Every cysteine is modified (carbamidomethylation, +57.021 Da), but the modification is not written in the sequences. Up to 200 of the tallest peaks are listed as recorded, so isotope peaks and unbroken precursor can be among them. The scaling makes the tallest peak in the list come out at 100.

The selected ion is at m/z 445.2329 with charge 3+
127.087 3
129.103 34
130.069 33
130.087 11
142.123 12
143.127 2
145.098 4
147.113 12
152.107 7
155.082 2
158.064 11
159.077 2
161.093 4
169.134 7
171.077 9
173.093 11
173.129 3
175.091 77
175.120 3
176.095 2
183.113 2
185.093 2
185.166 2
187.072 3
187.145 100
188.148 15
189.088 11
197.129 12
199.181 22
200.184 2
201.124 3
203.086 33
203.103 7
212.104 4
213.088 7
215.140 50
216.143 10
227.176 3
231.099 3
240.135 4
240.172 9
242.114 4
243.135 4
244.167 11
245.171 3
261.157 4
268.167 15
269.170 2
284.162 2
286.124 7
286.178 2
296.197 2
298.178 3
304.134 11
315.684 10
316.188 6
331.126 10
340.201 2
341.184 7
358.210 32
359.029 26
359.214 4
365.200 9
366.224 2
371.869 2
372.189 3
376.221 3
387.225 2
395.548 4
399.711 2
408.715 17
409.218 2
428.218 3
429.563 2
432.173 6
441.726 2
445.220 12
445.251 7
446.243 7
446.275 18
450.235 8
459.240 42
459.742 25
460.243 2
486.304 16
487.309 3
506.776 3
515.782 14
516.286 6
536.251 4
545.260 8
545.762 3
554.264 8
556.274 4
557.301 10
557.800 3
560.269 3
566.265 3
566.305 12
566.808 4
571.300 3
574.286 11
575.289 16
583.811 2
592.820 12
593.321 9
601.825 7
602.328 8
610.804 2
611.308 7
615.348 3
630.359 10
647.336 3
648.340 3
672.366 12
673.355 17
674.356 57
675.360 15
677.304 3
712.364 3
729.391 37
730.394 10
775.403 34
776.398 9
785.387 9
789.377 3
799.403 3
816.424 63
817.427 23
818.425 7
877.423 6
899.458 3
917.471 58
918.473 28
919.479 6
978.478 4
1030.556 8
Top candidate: MATLTSGGEKPNK - 0.99
Modified residues: none | Chemical formula: C55H96N16O20S | Error: +4.6 ppm | Share of listed intensity explained: 66% | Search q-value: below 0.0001 | Source protein: G patch domain-containing protein 4 (GPATCH4, Q5T3I0) | Position in protein: 112-124 | Observed mass: 1332.677 Da | Order taken from the database: none
What each peak is:
mz,ion
129.103,y1-H2O
130.087,y1-NH3
145.098,int(AT-CO)
147.113,y1
155.082,int(AT-H2O)
159.077,int(GE-CO)
161.093,int(TS-CO)
171.077,int(TS-H2O)
173.093,int(AT)
175.091,a2
176.095,a2 iso1
187.072,int(GE)
187.145,int(TL-CO)
188.148,int(TL-CO) iso1
189.088,int(TS)
197.129,int(TL-H2O)
203.086,b2
212.104,int(PN)
215.140,int(TL)
216.143,int(TL) iso1
261.157,y2
268.167,int(ATL-H2O)
269.170,int(ATL-H2O) iso1
286.124,b3-H2O
286.178,int(ATL)
298.178,int(TLT-H2O)
304.134,b3
316.188,int(TLT)
331.126,int(SGGE)
340.201,y3-H2O
341.184,y3-NH3
358.210,y3
359.214,y3 iso1
365.200,y7²⁺
372.189,int(GGEK)
387.225,int(ATLT)
399.711,y8-H2O²⁺
408.715,y8²⁺
409.218,y8²⁺ iso1
450.235,y9-H2O²⁺
459.240,y9²⁺
459.742,y9²⁺ iso1
460.243,y9²⁺ iso2
486.304,y4
487.309,y4 iso1
506.776,y10-H2O²⁺
515.782,y10²⁺
516.286,y10²⁺ iso1
557.301,y11-H2O²⁺
557.800,y11-H2O²⁺ iso1
566.305,y11²⁺
566.808,y11²⁺ iso1
592.820,y12-H2O²⁺
593.321,y12-H2O²⁺ iso1
601.825,y12²⁺
602.328,y12²⁺ iso1
615.348,y5
672.366,y6
712.364,y7-NH3
729.391,y7
730.394,y7 iso1
799.403,y8-NH3
816.424,y8
817.427,y8 iso1
818.425,y8 iso2
899.458,y9-H2O
917.471,y9
918.473,y9 iso1
919.479,y9 iso2
1030.556,y10

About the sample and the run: Species: Homo sapiens. The sample: strain: A375 melanoma cell line; material: cells; extract: streptavidin enrichment of biotinylated proteins. Proteins were subjected to digestion with trypsin. Recorded with HCD fragmentation (instrument: Q Exactive).